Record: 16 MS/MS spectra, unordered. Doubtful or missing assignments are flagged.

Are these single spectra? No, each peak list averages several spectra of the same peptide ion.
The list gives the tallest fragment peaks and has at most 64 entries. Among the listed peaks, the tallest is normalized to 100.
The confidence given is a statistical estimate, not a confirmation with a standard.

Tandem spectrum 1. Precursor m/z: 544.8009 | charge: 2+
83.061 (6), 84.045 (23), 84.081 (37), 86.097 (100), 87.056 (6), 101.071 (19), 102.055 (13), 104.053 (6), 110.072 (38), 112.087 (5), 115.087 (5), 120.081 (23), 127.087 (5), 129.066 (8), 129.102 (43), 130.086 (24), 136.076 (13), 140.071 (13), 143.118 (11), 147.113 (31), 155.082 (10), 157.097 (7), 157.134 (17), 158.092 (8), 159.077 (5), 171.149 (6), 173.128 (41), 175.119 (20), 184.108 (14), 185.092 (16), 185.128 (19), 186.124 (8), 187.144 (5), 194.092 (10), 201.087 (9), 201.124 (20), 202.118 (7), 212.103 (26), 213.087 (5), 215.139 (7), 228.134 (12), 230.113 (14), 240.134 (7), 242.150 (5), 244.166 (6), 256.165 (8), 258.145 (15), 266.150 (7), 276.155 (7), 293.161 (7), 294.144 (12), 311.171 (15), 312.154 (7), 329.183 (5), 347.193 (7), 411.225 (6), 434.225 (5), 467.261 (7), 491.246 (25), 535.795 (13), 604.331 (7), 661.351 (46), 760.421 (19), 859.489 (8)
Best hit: QTVVGIGSAEK
Assignment confidence: 99%
Matched intensity: 67%; Bonds covered: 9 of 10
Assigned peaks: 84.05 = imm E-18 | 84.08 = imm K-17 | 86.10 = imm L/I | 101.07 = a1 | 102.06 = imm E | 129.10 = y1-18 | 130.09 = y1-17 | 147.11 = y1 | 157.10 = int. VG | 159.08 = int. SA | 173.13 = int. TV-28 | 201.09 = int. AE | 201.12 = int. TV | 202.12 = a2 | 212.10 = b2-18 | 213.09 = b2-17 | 228.13 = int. GIG | 230.11 = b2 | 256.17 = int. VVG | 258.15 = y2-18 | 276.16 = y2 | 311.17 = b3-18 | 312.15 = b3-17 | 329.18 = b3 | 347.19 = y3 | 411.23 = b4-17 | 434.23 = y4 | 467.26 = b5-18 | 491.25 = y5 | 535.80 = precursor-18^2 | 604.33 = y6 | 661.35 = y7 | 760.42 = y8 | 859.49 = y9

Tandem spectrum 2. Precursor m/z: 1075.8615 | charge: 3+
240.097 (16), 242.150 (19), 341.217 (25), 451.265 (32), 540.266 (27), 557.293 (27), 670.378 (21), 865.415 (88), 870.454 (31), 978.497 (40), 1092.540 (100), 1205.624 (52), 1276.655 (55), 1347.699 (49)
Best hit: QLTDVLAEFEQEAEQFAALNINANDYLR
Assignment confidence: 90%
Matched intensity: 97%; Bonds covered: 11 of 27
Assigned peaks: 242.15 = b2 | 341.22 = int. LNI | 451.27 = y3 | 540.27 = b5-17 | 557.29 = b5 | 670.38 = b6 | 865.42 = y7 | 870.45 = b8 | 978.50 = y8 | 1092.54 = y9 | 1205.62 = y10 | 1276.66 = y11 | 1347.70 = y12

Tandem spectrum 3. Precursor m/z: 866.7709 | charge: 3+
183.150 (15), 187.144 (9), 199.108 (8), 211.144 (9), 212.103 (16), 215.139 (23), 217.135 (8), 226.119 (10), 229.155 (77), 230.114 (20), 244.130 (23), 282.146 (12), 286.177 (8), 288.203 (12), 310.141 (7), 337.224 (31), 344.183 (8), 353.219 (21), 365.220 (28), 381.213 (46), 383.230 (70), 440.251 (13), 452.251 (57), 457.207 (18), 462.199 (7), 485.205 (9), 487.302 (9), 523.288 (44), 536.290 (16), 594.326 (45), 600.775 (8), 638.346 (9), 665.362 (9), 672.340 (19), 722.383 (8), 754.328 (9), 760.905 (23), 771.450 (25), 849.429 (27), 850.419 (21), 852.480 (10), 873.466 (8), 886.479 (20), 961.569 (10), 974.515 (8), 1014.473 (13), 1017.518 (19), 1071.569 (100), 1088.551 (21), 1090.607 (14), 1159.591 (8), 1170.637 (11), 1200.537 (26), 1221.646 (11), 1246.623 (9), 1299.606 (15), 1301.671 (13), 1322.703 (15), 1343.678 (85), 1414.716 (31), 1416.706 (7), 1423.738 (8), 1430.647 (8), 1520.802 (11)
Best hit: Q[Gln->pyro-Glu]AVVAAAAGADFIAP[Oxidation]SAAMDGQVQAIR
Assignment confidence: 75%
Other contenders: Q[Gln->pyro-Glu]AVVAAAAGADFIAPSAAM[Oxidation]DGQVQAIR 20%
The doubt is over which residue is modified.
Assigned peaks for the leading candidate: 212.10 = int. SAA-18 | 230.11 = int. SAA | 282.15 = b3 | 288.20 = y2 | 353.22 = a4 | 381.21 = b4 | 452.25 = b5 | 487.30 = y4 | 523.29 = b6 | 594.33 = b7 | 665.36 = b8 | 722.38 = b9 | 771.45 = y7 | 886.48 = y8 | 1017.52 = y9 | 1088.55 = y10 | 1159.59 = y11 | 1246.62 = y12

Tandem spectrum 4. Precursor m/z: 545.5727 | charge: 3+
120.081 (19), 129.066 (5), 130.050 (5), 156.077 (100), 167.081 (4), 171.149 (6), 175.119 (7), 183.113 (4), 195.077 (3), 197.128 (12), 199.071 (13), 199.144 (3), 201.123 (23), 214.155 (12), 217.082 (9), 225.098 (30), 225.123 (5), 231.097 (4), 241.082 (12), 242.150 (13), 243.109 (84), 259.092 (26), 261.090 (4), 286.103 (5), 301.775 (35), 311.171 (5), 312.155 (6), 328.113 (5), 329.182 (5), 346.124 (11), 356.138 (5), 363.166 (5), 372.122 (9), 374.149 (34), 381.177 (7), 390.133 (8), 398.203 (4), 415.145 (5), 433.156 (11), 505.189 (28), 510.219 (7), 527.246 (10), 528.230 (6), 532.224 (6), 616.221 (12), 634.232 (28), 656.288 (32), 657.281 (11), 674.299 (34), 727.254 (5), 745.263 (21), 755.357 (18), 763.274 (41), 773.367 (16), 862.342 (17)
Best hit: QLSSEEVVEEMMSH
Assignment confidence: 99%
Matched intensity: 85%; Bonds covered: 10 of 13
Assigned peaks: 156.08 = y1 | 171.15 = int. VV-28 | 183.11 = int. LS-18 | 199.07 = int. SE-18 | 199.14 = int. VV | 201.12 = int. LS | 214.16 = a2 | 217.08 = int. SE | 225.10 = y2-18 | 225.12 = b2-17 | 231.10 = int. EE-28 | 241.08 = int. EE-18 | 242.15 = b2 | 243.11 = y2 | 259.09 = int. EE | 261.09 = int. EM | 311.17 = b3-18 | 312.16 = b3-17 | 328.11 = int. SEE-18 | 329.18 = b3 | 346.12 = int. SEE | 356.14 = y3-18 | 372.12 = int. EEM-18 | 374.15 = y3 | 390.13 = int. EEM | 398.20 = b4-18 | 433.16 = int. SSEE | 505.19 = y4 | 527.25 = b5-18 | 528.23 = b5-17 | 616.22 = y5-18 | 634.23 = y5 | 656.29 = b6-18 | 657.28 = b6-18 13C | 674.30 = b6 | 745.26 = y6-18 | 755.36 = b7-18 | 763.27 = y6 | 773.37 = b7 | 862.34 = y7

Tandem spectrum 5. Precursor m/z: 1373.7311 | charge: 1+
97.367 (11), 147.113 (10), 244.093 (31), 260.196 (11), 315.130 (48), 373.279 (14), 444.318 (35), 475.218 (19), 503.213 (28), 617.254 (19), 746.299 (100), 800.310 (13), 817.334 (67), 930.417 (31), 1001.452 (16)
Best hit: Q[Gln->pyro-Glu]YDINEAIALLK
Assignment confidence: 99%
Matched intensity: 98%; Bonds covered: 8 of 11
Assigned peaks: 147.11 = y1 | 244.09 = int. NE | 260.20 = y2 | 315.13 = int. NEA | 373.28 = y3 | 444.32 = y4 | 475.22 = a4 | 503.21 = b4 | 617.25 = b5 | 746.30 = b6 | 800.31 = b7-17 | 817.33 = b7 | 930.42 = b8 | 1001.45 = b9

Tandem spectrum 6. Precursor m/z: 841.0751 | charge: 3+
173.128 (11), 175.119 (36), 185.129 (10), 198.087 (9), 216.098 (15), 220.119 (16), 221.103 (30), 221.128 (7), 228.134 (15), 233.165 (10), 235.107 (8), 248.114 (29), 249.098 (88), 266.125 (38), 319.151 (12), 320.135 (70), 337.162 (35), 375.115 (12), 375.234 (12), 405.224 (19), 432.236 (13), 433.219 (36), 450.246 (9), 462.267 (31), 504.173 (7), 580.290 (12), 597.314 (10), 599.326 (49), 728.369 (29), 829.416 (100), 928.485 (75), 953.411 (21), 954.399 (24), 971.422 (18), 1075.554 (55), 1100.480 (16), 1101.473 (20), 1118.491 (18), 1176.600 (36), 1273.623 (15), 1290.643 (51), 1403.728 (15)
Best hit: QHALFSGDDFLNTFVTEHSSIR
Assignment confidence: 99%
Matched intensity: 91%; Bonds covered: 16 of 21
Assigned peaks: 175.12 = y1 | 185.13 = int. AL | 198.09 = int. NT-18 | 216.10 = int. NT | 228.13 = int. LN | 235.11 = int. FS | 248.11 = b2-18 | 249.10 = b2-17 | 266.13 = b2 | 319.15 = b3-18 | 320.14 = b3-17 | 337.16 = b3 | 375.12 = int. SGDD | 375.23 = y3 | 432.24 = b4-18 | 433.22 = b4-17 | 450.25 = b4 | 462.27 = y4 | 580.29 = b5-17 | 597.31 = b5 | 599.33 = y5 | 728.37 = y6 | 829.42 = y7 | 928.49 = y8 | 953.41 = b9-18 | 954.40 = b9-17 | 971.42 = b9 | 1075.55 = y9 | 1100.48 = b10-18 | 1101.47 = b10-17 | 1118.49 = b10 | 1176.60 = y10 | 1273.62 = y11-17 | 1290.64 = y11 | 1403.73 = y12

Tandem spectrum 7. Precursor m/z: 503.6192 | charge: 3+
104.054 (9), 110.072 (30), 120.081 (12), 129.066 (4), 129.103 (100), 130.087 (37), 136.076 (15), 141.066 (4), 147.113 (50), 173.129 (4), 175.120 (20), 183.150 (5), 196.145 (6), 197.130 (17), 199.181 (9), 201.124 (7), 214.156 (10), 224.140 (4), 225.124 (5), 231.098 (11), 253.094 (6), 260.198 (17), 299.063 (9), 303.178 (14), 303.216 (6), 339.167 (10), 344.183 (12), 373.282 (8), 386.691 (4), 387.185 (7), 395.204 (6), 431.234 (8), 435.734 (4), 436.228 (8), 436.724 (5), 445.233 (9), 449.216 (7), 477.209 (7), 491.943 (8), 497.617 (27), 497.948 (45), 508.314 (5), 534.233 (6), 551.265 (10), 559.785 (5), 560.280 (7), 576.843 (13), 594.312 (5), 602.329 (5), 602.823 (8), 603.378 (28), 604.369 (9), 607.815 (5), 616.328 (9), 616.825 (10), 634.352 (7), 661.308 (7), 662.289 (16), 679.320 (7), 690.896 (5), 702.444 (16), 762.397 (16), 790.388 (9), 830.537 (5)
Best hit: QLDHGQKVTELLK
Assignment confidence: 99%
Matched intensity: 71%; Bonds covered: 11 of 12
Assigned peaks: 110.07 = imm H | 129.10 = y1-18 | 130.09 = y1-17 | 147.11 = y1 | 173.13 = int. VT-28 | 201.12 = int. VT | 214.16 = a2 | 224.14 = b2-18 | 225.12 = b2-17 | 231.10 = int. TE | 253.09 = int. DH | 260.20 = y2 | 339.17 = b3-18 | 344.18 = int. TEL | 373.28 = y3 | 395.20 = b7-18^2 | 445.23 = b8-17^2 | 477.21 = b4-17 | 497.62 = precursor-18^3 | 497.95 = precursor-17^3 | 508.31 = y9^2 | 534.23 = b5-17 | 551.27 = b5 | 559.79 = b10-18^2 | 560.28 = b10-17^2 | 576.84 = y10^2 | 603.38 = y5 | 616.33 = b11-18^2 | 616.83 = b11-17^2 | 634.35 = y11^2 | 661.31 = b6-18 | 662.29 = b6-17 | 679.32 = b6 | 690.90 = y12^2 | 702.44 = y6 | 790.39 = b7-17 | 830.54 = y7

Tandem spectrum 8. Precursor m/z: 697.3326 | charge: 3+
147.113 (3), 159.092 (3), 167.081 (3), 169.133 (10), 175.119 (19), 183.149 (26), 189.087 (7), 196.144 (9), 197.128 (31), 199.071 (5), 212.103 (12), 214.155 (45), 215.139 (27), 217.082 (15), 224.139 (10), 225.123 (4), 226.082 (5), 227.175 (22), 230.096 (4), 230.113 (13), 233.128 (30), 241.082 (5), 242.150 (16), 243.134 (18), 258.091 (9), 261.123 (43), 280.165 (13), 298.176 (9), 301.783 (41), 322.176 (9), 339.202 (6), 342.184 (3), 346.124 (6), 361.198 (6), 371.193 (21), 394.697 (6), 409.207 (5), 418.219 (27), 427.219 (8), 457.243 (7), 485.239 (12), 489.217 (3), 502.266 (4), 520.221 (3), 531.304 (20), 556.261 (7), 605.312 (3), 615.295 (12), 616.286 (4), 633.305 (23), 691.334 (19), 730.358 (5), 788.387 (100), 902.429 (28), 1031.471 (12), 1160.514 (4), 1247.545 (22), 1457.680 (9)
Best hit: QLPYMPISEENPC[Carbamidomethyl]LGWR
Assignment confidence: 99%
Matched intensity: 70%; Bonds covered: 15 of 16
Assigned peaks: 159.09 = imm W | 175.12 = y1 | 189.09 = int. SE-28 | 199.07 = int. SE-18 | 212.10 = int. NP | 214.16 = a2 | 217.08 = int. SE | 224.14 = b2-18 | 225.12 = b2-17 | 230.10 = int. PC[Carbamidomethyl]-28 | 233.13 = int. PY-28 | 242.15 = b2 | 258.09 = int. PC[Carbamidomethyl] | 261.12 = int. PY | 280.17 = int. PIS-18 | 298.18 = int. PIS | 322.18 = b3-17 | 339.20 = b3 | 342.18 = int. MPI | 346.12 = int. SEE | 361.20 = y2 | 394.70 = y6^2 | 418.22 = y3 | 427.22 = int. PISE | 485.24 = b4-17 | 489.22 = int. PYMP | 502.27 = b4 | 531.30 = y4 | 556.26 = int. PISEE | 605.31 = a5 | 615.30 = b5-18 | 633.31 = b5 | 691.33 = y5 | 730.36 = b6 | 788.39 = y6 | 902.43 = y7 | 1031.47 = y8 | 1160.51 = y9 | 1247.55 = y10 | 1457.68 = y12

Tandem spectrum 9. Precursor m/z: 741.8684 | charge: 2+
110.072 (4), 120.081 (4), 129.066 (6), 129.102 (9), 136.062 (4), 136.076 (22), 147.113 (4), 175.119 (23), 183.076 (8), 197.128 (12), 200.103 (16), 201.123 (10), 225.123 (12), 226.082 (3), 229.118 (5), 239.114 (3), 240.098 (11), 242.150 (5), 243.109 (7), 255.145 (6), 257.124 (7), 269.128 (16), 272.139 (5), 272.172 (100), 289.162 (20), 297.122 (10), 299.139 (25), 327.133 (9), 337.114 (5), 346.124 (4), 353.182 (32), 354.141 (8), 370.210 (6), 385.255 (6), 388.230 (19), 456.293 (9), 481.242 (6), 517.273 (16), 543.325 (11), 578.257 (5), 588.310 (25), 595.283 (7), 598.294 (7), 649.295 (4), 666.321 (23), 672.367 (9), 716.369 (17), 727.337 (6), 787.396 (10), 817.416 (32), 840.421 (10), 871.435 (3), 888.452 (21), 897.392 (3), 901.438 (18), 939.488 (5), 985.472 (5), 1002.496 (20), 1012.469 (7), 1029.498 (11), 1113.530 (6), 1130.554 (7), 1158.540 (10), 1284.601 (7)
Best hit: Q[Gln->pyro-Glu]LQQNATQAEVNR
Assignment confidence: 99%
Matched intensity: 49%; Bonds covered: 11 of 12
Assigned peaks: 175.12 = y1 | 197.13 = a2 | 200.10 = int. QA | 201.12 = int. EV-28 | 225.12 = b2 | 229.12 = int. EV | 242.15 = int. LQ | 243.11 = int. QN | 257.12 = int. QQ | 272.14 = y2-17 | 289.16 = y2 | 353.18 = b3 | 370.21 = int. LQQ | 388.23 = y3 | 481.24 = b4 | 517.27 = y4 | 578.26 = b5-17 | 588.31 = y5 | 595.28 = b5 | 649.30 = b6-17 | 666.32 = b6 | 716.37 = y6 | 817.42 = y7 | 871.44 = y8-17 | 888.45 = y8 | 985.47 = y9-17 | 1002.50 = y9 | 1113.53 = y10-17 | 1130.55 = y10

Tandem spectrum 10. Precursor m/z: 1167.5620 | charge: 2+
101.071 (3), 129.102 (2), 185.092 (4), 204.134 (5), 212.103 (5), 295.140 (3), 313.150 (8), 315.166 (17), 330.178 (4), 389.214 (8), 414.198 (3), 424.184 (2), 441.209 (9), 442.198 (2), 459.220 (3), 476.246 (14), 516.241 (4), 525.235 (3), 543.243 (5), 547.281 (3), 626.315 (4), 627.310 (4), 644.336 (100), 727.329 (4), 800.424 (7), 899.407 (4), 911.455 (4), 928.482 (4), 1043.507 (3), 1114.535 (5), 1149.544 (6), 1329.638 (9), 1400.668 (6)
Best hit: QTTQTTTTAAGSAADQGVPASGQGK
Assignment confidence: 99%
Matched intensity: 87%; Bonds covered: 13 of 24
Assigned peaks: 101.07 = a1 | 129.10 = y1-18 | 204.13 = y2 | 212.10 = b2-18 | 313.15 = b3-18 | 315.17 = y3-17 | 389.21 = y4 | 441.21 = b4-18 | 442.20 = b4-17 | 459.22 = b4 | 476.25 = y5 | 543.24 = b5-17 | 547.28 = y6 | 627.31 = y7-17 | 644.34 = y7 | 800.42 = y9 | 911.46 = y10-17 | 928.48 = y10 | 1043.51 = y11 | 1114.54 = y12 | 1149.54 = b12 | 1329.64 = y15 | 1400.67 = y16

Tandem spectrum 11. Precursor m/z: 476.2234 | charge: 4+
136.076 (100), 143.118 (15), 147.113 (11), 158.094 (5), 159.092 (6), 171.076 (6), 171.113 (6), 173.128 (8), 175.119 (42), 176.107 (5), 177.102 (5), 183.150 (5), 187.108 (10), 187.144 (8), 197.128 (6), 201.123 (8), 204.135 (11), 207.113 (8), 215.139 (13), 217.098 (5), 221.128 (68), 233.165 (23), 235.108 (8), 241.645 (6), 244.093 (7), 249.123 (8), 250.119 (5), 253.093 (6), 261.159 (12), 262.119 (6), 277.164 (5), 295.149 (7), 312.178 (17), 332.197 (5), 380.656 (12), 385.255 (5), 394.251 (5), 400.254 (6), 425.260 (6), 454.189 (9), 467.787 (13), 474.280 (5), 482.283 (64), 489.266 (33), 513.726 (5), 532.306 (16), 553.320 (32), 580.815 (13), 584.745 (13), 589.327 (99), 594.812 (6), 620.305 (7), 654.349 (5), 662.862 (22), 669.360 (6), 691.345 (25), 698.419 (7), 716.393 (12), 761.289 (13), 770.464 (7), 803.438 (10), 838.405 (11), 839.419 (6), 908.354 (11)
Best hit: QSYFHDFFNYAGIHR
Assignment confidence: 99%
Matched intensity: 42%; Bonds covered: 6 of 14
Assigned peaks: 136.08 = imm Y | 143.12 = int. GI-28 | 158.09 = y1-17 | 171.11 = int. GI | 175.12 = y1 | 207.11 = int. YA-28 | 235.11 = int. YA | 241.65 = y4^2 | 253.09 = int. HD | 262.12 = int. FN | 277.16 = y5^2 | 295.15 = y2-17 | 312.18 = y2 | 380.66 = b6-18^2 | 425.26 = y3 | 454.19 = b7-18^2 | 482.28 = y4 | 553.32 = y5 | 584.75 = b9-18^2 | 620.31 = y10^2 | 761.29 = b6-17 | 908.35 = b7-17

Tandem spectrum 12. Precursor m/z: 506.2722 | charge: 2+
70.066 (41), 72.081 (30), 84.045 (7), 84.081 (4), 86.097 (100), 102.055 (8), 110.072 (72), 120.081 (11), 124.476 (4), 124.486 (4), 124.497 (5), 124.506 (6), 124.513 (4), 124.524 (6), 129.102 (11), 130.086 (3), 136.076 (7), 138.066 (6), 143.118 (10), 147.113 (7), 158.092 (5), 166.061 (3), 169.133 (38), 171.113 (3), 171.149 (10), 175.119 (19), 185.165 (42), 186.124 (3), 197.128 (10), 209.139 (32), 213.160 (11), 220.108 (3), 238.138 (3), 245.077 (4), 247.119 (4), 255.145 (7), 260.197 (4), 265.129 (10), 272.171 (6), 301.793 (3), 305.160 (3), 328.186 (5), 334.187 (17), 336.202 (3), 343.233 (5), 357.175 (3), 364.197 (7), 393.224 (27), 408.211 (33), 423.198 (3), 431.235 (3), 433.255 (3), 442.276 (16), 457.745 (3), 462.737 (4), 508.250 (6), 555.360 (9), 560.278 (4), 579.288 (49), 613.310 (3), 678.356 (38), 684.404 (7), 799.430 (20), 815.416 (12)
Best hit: PVHVADAFR
Assignment confidence: 99%
Matched intensity: 52%; Bonds covered: 7 of 8
Assigned peaks: 70.07 = imm P | 72.08 = imm V | 110.07 = imm H | 120.08 = imm F | 143.12 = int. VA-28 | 158.09 = y1-17 | 169.13 = a2 | 171.11 = int. VA | 175.12 = y1 | 197.13 = b2 | 305.16 = y2-17 | 334.19 = b3 | 336.20 = int. VHV | 357.18 = int. VADA | 393.22 = y3 | 408.21 = y7^2 | 423.20 = int. HVAD | 433.26 = b4 | 457.75 = y8^2 | 508.25 = y4 | 579.29 = y5 | 678.36 = y6 | 815.42 = y7

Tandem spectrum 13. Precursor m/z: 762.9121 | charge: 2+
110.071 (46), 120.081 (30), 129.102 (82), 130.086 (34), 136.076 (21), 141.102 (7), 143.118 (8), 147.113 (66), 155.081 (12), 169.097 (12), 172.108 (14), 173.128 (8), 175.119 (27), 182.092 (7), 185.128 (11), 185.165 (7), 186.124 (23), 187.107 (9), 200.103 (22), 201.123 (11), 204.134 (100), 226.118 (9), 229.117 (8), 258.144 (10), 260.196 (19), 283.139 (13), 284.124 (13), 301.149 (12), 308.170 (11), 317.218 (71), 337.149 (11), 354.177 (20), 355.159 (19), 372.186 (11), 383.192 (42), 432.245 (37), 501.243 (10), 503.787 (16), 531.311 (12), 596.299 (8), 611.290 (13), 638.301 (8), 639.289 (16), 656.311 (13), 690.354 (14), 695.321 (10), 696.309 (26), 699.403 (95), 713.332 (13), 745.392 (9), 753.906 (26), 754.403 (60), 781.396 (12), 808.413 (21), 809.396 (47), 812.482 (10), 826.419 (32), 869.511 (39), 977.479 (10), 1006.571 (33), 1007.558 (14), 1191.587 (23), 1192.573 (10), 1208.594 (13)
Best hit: QATAFHGIPAVDLGK
Assignment confidence: 99%
Matched intensity: 88%; Bonds covered: 12 of 14
Assigned peaks: 110.07 = imm H | 120.08 = imm F | 129.10 = y1-18 | 130.09 = y1-17 | 141.10 = int. PA-28 | 147.11 = y1 | 169.10 = int. PA | 172.11 = a2 | 182.09 = b2-18 | 186.12 = y2-18 | 187.11 = y2-17 | 200.10 = b2 | 201.12 = int. DL-28 | 204.13 = y2 | 229.12 = int. DL | 283.14 = b3-18 | 284.12 = b3-17 | 301.15 = b3 | 308.17 = int. HGI | 317.22 = y3 | 354.18 = b4-18 | 355.16 = b4-17 | 372.19 = b4 | 383.19 = int. PAVD | 432.25 = y4 | 501.24 = b5-18 | 503.79 = y10^2 | 531.31 = y5 | 596.30 = b12-17^2 | 638.30 = b6-18 | 639.29 = b6-17 | 656.31 = b6 | 690.35 = y14-17^2 | 695.32 = b7-18 | 696.31 = b7-17 | 699.40 = y7 | 713.33 = b7 | 753.91 = precursor-18^2 | 754.40 = precursor-17^2 | 808.41 = b8-18 | 809.40 = b8-17 | 812.48 = y8 | 826.42 = b8 | 869.51 = y9 | 977.48 = b10-17 | 1006.57 = y10 | 1007.56 = y10 13C | 1191.59 = b12-17 | 1192.57 = b12-17 13C | 1208.59 = b12

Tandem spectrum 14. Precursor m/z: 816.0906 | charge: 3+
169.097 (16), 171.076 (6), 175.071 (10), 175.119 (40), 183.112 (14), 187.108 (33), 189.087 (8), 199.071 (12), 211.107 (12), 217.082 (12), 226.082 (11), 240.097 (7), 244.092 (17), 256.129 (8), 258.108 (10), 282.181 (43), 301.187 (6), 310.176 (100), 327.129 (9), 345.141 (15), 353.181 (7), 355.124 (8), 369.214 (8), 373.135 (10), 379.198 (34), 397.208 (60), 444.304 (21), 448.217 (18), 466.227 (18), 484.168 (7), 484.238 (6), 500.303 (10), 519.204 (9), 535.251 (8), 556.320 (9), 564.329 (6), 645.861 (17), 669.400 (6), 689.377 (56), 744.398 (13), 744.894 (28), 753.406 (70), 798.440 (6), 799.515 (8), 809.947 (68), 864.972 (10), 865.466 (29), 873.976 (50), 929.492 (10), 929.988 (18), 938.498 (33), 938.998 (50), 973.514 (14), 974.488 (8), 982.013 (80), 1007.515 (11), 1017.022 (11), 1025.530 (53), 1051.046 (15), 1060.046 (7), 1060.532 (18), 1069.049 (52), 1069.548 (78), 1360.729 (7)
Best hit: Q[Gln->pyro-Glu]VVSSSEQLQSYQAEIIELRR
Assignment confidence: 99%
Matched intensity: 89%; Bonds covered: 15 of 20
Assigned peaks: 169.10 = int. VS-18 | 175.07 = int. SS | 175.12 = y1 | 183.11 = a2 | 187.11 = int. VS | 189.09 = int. SE-28 | 199.07 = int. SE-18 | 211.11 = b2 | 217.08 = int. SE | 240.10 = int. EQ-18 | 258.11 = int. EQ | 282.18 = a3 | 310.18 = b3 | 327.13 = int. SEQ-18 | 345.14 = int. SEQ | 369.21 = a4 | 379.20 = b4-18 | 397.21 = b4 | 444.30 = y3 | 466.23 = b5-18 | 484.24 = b5 | 500.30 = y8^2 | 556.32 = y4-17 | 564.33 = y9^2 | 645.86 = y10^2 | 669.40 = y5-17 | 689.38 = y11^2 | 744.40 = y12-18^2 | 744.89 = y12-17^2 | 753.41 = y12^2 | 799.52 = y6 | 809.95 = y13^2 | 864.97 = y14-18^2 | 865.47 = y14-17^2 | 873.98 = y14^2 | 929.49 = y15-18^2 | 929.99 = y15-17^2 | 938.50 = y15^2 | 939.00 = y15^2 13C | 982.01 = y16^2 | 1017.02 = y17-17^2 | 1025.53 = y17^2 | 1060.05 = y18-18^2 | 1060.53 = y18-17^2 | 1069.05 = y18^2 | 1069.55 = y18^2 13C | 1360.73 = y11-17

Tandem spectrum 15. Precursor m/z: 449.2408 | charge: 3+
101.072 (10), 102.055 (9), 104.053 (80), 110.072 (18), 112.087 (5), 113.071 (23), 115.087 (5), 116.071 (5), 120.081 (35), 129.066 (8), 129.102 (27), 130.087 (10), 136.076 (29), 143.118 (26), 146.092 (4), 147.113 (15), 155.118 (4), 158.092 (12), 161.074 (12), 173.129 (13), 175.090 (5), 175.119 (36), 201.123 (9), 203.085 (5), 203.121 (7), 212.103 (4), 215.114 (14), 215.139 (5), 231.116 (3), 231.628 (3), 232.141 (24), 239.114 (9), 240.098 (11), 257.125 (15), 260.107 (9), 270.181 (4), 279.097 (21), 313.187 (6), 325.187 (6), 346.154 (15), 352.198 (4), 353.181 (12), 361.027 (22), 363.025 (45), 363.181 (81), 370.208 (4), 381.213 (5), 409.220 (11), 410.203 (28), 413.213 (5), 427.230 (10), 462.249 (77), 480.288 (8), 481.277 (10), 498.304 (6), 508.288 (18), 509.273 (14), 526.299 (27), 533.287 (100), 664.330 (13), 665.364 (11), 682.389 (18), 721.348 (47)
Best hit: QQIGVVGMAVMGR
Assignment confidence: 99%
Matched intensity: 66%; Bonds covered: 11 of 12
Assigned peaks: 101.07 = a1 | 104.05 = imm M | 112.09 = imm R-17 | 158.09 = y1-17 | 175.09 = int. MA-28 | 175.12 = y1 | 203.09 = int. MA | 203.12 = int. VM-28 | 215.11 = y2-17 | 231.12 = int. VM | 231.63 = y4^2 | 232.14 = y2 | 239.11 = b2-18 | 240.10 = b2-17 | 257.13 = b2 | 260.11 = int. GMA | 270.18 = int. IGV | 313.19 = int. GVVG | 346.15 = y3-17 | 352.20 = b3-18 | 353.18 = b3-17 | 363.18 = y3 | 370.21 = b3 | 409.22 = b4-18 | 410.20 = b4-17 | 427.23 = b4 | 462.25 = y4 | 498.30 = a5 | 508.29 = b5-18 | 509.27 = b5-17 | 526.30 = b5 | 533.29 = y5 | 664.33 = y6 | 665.36 = b7-17 | 682.39 = b7 | 721.35 = y7

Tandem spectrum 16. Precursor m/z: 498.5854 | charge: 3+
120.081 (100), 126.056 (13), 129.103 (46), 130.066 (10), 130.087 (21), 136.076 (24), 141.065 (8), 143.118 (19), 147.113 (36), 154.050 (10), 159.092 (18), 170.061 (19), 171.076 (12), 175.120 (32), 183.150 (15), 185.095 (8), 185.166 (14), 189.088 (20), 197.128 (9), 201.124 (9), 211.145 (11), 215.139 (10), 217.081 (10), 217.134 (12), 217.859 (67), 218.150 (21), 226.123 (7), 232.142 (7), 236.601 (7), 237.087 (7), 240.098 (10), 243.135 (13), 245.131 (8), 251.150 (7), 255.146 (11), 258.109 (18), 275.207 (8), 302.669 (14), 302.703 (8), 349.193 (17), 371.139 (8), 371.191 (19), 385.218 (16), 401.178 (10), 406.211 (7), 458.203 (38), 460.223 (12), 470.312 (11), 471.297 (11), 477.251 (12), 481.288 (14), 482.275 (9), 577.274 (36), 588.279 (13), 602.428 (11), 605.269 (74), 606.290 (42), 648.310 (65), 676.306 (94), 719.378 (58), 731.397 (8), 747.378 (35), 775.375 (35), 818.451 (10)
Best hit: RDEGFAVLEQMAK
Assignment confidence: 99%
Matched intensity: 63%; Bonds covered: 10 of 12
Assigned peaks: 120.08 = imm F | 129.10 = y1-18 | 130.09 = y1-17 | 147.11 = y1 | 201.12 = y2-17 | 215.14 = int. LE-28 | 218.15 = y2 | 240.10 = int. EQ-18 | 243.14 = int. LE | 258.11 = int. EQ | 349.19 = y3 | 371.19 = int. LEQ | 401.18 = b3 | 458.20 = b4 | 460.22 = y4-17 | 477.25 = y4 | 577.27 = a5 | 588.28 = y5-18 | 605.27 = b5 | 606.29 = y5 | 648.31 = a6 | 676.31 = b6 | 719.38 = y6 | 747.38 = precursor^2 | 775.38 = b7 | 818.45 = y7

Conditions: The specimen is from Escherichia coli. Method used for fragmentation: HCD.